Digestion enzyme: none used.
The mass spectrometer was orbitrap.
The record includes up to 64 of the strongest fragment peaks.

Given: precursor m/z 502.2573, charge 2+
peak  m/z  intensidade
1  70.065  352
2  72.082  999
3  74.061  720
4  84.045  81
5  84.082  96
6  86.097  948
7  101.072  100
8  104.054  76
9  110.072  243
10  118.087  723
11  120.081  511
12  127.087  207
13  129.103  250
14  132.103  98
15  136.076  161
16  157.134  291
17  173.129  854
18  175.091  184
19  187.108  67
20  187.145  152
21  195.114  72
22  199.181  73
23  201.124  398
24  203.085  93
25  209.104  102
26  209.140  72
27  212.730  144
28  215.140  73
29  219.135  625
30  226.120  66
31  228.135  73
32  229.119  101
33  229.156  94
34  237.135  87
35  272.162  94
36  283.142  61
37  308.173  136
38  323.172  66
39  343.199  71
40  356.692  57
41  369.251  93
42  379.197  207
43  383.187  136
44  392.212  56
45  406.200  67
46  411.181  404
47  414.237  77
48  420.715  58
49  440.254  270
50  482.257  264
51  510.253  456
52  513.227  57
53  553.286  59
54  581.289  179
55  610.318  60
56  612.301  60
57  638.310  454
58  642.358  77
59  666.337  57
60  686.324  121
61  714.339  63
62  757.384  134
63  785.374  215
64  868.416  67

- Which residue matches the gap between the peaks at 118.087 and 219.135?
  With a residue mass of 101.048, threonine (T) matches the gap of 101.048.

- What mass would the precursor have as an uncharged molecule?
  First m/z − 1.00728, then × 2: 1002.500 Da.

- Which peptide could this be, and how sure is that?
  1) AMAHVAGFTV	99%

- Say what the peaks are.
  {"y1": 118.087, "y2": 219.135, "b2": 203.085, "b4": 411.181, "b5": 510.253, "b6": 581.289, "b7": 638.310, "b8": 785.374, "y2-H2O": 201.124, "y7-H2O^2": 356.692, "y8-H2O^2": 392.212, "b9-H2O": 868.416, "a2": 175.091, "a4": 383.187, "a5": 482.257, "a7": 610.318, "a8": 757.384, "internal AH": 209.104, "internal HV-CO": 209.140, "internal VAG": 228.135, "internal HV": 237.135, "internal AHV": 308.173, "Imm-V": 72.082, "Imm-T": 74.061, "Imm-M": 104.054, "Imm-H": 110.072, "Imm-F": 120.081}